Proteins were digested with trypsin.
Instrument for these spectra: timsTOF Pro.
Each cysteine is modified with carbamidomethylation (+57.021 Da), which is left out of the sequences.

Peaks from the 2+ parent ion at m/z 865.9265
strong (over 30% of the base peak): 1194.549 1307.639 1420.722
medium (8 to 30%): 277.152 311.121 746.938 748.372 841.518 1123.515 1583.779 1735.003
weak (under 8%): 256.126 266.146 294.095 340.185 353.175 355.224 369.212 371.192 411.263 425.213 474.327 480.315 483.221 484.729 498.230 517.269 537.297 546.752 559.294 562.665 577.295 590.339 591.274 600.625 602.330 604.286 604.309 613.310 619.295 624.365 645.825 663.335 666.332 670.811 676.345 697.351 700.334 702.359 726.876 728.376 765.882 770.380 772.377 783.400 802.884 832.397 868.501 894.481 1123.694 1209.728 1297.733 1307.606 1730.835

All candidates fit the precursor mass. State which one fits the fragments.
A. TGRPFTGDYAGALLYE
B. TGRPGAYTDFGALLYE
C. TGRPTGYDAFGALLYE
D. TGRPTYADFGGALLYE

Answer: A
Number of matched b and y ions: 10 for A, 7 for B, 7 for C and 8 for D.

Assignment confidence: 0.99
Labelled peaks:
m/z 311.121: y2
m/z 537.297: y4
m/z 559.294: b5
m/z 832.397: b8
m/z 498.230: b9^2
m/z 1123.515: b11
m/z 1194.549: b12
m/z 1307.639: b13
m/z 1420.722: b14
m/z 1583.779: b15
m/z 700.334: b7-NH3
m/z 702.359: b14-NH3^2
m/z 783.400: b15-H2O^2
m/z 1730.835: p
m/z 277.152: internal-LY